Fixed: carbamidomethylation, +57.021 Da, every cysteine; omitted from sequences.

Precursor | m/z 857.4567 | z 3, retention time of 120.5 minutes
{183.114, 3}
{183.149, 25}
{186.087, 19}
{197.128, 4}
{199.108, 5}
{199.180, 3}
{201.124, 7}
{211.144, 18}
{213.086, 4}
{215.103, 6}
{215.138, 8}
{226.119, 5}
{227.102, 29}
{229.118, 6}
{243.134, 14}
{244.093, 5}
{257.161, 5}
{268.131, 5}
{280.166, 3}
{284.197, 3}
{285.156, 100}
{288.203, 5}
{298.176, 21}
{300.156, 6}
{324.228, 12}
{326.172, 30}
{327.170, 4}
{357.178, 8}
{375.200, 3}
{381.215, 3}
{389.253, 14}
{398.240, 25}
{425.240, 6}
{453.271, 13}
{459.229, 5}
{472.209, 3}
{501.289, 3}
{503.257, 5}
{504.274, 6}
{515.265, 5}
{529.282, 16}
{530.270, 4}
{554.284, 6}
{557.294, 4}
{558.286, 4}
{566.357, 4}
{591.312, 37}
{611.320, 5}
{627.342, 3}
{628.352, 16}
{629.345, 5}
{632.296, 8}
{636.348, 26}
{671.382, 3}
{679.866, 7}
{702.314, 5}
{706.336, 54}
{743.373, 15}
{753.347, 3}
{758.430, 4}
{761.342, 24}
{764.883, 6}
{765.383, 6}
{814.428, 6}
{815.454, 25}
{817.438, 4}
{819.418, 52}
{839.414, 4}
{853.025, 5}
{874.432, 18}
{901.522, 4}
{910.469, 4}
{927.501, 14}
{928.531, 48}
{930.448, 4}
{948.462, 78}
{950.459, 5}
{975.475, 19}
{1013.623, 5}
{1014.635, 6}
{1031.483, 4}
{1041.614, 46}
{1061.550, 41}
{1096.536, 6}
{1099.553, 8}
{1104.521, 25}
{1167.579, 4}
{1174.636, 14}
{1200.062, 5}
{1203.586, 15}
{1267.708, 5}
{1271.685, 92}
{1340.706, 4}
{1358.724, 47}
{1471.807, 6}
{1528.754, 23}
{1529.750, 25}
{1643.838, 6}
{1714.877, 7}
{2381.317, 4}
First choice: NAVIMVDLAGDISPLLELDSDTLR
Conf.: fairly confident, 90%
Monoisotopic mass: 2569.3309 Da
Precursor error: +6.7 ppm
Share of listed intensity explained: 65%
Cleavages seen: 20 of 23
Organism: Escherichia coli
Peak annotations:
ion	m/z
y2	288.203
y3	389.253
y4	504.274
y5	591.312
y6	706.336
y7	819.418
y8	948.462
y9	1061.550
y10	1174.636
y11	1271.685
y11^2	636.348
y12	1358.724
y12^2	679.866
y13	1471.807
y15	1643.838
y16	1714.877
b2	186.087
b3	285.156
b4	398.240
b5	529.282
b6	628.352
b7	743.373
b9	927.501
b11	1099.553
y8-H2O	930.448
y11-H2O^2	627.342
y12-H2O	1340.706
b3-NH3	268.131
b4-NH3	381.215
b6-NH3	611.320
b9-NH3	910.469
a3	257.161
a5	501.289
internal-IS-H2O	183.114
internal-PL-CO	183.149
internal-TL-H2O	197.128
internal-IS	201.124
internal-PL	211.144
internal-VD	215.103
internal-TL	215.138
internal-DL	229.118
internal-LE	243.134
internal-AGD	244.093
internal-ISP-H2O	280.166
internal-AVI	284.197
internal-ISP	298.176
internal-DLA	300.156
internal-PLL	324.228
internal-DLAG	357.178
internal-PLLE	453.271
internal-IMVD	459.229
internal-PLLEL	566.357
Looks chimeric with: RNFNLLGLLPEVVETIEEQAER/3 at m/z 857.13, with y3 375.200, y4 503.257, y5 632.296, b6 758.430, y6 761.342, b7 815.454, y7 874.432, b8 928.531, y8 975.475, y9 1104.521, y10 1203.586, y13 1528.754

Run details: The sample originates from Escherichia coli. Sample details: strain: K-12; material: cell pellet; medium: M9 minimal medium with glucose. Digestion enzyme: trypsin. Setup: Q Exactive Plus, HCD.